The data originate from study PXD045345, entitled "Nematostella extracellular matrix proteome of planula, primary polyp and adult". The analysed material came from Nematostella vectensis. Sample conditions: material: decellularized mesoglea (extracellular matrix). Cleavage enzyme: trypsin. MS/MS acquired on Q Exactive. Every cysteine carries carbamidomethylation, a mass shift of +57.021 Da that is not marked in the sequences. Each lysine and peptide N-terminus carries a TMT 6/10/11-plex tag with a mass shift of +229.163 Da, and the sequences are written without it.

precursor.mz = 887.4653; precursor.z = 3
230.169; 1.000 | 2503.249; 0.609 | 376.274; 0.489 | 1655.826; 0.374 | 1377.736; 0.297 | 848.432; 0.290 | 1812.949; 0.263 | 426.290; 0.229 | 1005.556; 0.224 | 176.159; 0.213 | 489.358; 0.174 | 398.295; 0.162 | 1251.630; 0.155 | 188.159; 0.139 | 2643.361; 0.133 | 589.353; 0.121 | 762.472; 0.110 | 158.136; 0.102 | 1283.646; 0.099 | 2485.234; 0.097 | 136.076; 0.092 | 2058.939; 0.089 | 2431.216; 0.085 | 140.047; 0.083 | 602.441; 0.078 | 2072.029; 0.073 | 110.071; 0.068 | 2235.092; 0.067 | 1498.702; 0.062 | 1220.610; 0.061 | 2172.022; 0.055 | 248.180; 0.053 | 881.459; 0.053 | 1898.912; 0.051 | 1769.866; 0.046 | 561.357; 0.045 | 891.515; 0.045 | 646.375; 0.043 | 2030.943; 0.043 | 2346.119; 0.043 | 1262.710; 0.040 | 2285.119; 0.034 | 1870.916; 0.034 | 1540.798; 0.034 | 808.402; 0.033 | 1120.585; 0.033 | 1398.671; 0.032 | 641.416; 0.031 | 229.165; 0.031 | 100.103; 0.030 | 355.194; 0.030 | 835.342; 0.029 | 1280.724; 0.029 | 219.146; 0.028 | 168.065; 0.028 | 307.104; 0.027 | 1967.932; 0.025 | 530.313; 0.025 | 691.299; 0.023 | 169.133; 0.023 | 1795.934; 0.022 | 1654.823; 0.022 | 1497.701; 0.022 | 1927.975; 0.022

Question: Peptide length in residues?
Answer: A total of 17 residues.

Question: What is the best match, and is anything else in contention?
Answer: PVYGSDGKDYDNECLLK
Conf.: 99%
Alternative assignments: nothing close

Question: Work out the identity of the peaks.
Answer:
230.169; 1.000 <whole tag> | 2503.249; 0.609 <?> | 376.274; 0.489 <y1> | 1655.826; 0.374 <b11> | 1377.736; 0.297 <b9> | 848.432; 0.290 <b6> | 1812.949; 0.263 <y11> | 426.290; 0.229 <b2> | 1005.556; 0.224 <y6> | 176.159; 0.213 <?> | 489.358; 0.174 <y2> | 398.295; 0.162 <a2> | 1251.630; 0.155 <?> | 188.159; 0.139 <?> | 2643.361; 0.133 <?> | 589.353; 0.121 <b3> | 762.472; 0.110 <y4> | 158.136; 0.102 <?> | 1283.646; 0.099 <y8> | 2485.234; 0.097 <?> | 136.076; 0.092 <immonium Y> | 2058.939; 0.089 <b14> | 2431.216; 0.085 <?> | 140.047; 0.083 <?> | 602.441; 0.078 <y3> | 2072.029; 0.073 <y14> | 110.071; 0.068 <?> | 2235.092; 0.067 <y15> | 1498.702; 0.062 <?> | 1220.610; 0.061 <?> | 2172.022; 0.055 <b15> | 248.180; 0.053 <?> | 881.459; 0.053 <prec-H2O³⁺> | 1898.912; 0.051 <b13> | 1769.866; 0.046 <b12> | 561.357; 0.045 <a3> | 891.515; 0.045 <y5> | 646.375; 0.043 <b4> | 2030.943; 0.043 <a14> | 2346.119; 0.043 <?> | 1262.710; 0.040 <b8> | 2285.119; 0.034 <b16> | 1870.916; 0.034 <a13> | 1540.798; 0.034 <b10> | 808.402; 0.033 <?> | 1120.585; 0.033 <y7> | 1398.671; 0.032 <y9> | 641.416; 0.031 <?> | 229.165; 0.031 <?> | 100.103; 0.030 <?> | 355.194; 0.030 <?> | 835.342; 0.029 <?> | 1280.724; 0.029 <?> | 219.146; 0.028 <?> | 168.065; 0.028 <?> | 307.104; 0.027 <?> | 1967.932; 0.025 <?> | 530.313; 0.025 <internal-DGK> | 691.299; 0.023 <?> | 169.133; 0.023 <?> | 1795.934; 0.022 <y11-NH3> | 1654.823; 0.022 <?> | 1497.701; 0.022 <?> | 1927.975; 0.022 <y12>